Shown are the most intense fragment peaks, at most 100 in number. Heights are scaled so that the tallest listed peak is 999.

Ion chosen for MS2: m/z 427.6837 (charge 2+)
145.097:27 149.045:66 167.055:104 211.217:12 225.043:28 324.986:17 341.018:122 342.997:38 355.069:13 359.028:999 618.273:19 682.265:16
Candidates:
1) TAGESDM[Oxidation]K 60%
Observed mass: 853.353 Da
Assigned peaks: 145.097 a2, 618.273 y6-64, 682.265 y6

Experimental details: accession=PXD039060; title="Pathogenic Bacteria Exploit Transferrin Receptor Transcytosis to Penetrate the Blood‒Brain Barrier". Biological source: Homo sapiens. Proteolysis was carried out with trypsin. Acquisition details: instrument Q Exactive HF, fragmentation HCD.